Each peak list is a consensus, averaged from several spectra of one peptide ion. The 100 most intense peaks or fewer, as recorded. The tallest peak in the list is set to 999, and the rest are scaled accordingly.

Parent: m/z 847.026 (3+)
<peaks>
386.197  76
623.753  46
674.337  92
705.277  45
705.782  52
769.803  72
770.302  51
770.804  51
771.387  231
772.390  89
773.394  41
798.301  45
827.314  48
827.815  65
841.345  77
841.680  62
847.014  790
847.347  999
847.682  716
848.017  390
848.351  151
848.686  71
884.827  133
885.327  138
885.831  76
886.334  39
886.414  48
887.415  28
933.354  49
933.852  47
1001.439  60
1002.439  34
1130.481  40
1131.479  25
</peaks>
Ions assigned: 674.34 y6, 771.39 y7, 386.20 y7^2, 886.41 y8, 1001.44 y9, 1130.48 y10, 798.30 b7, 623.75 b11^2, 705.28 b12^2, 769.80 b13^2, 827.31 b14^2, 884.83 b15^2, 933.35 b16^2, 770.30 a7, 841.35 precursor-17^3, 847.01 precursor^3, 705.78 b12^2+i, 772.39 y7+i, 773.39 y7+2i, 827.82 b14^2+i, 841.68 precursor-17^3+i, 847.35 precursor^3+i, 847.68 precursor^3+2i, 848.02 precursor^3+3i, 885.33 b15^2+i, 885.83 b15^2+2i, 886.33 b15^2+3i, 887.42 y8+i, 933.85 b16^2+i, 1002.44 y9+i, 1131.48 y10+i
Peptide call: YDSSAHHPSTYYEDDPPVSESR, 90%
Modified residues: none
Order not shown by the fragments: Y1-H7, P8-Y11, P17-R22

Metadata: Sample organism: Zea mays. Note that fragmentation was by CID.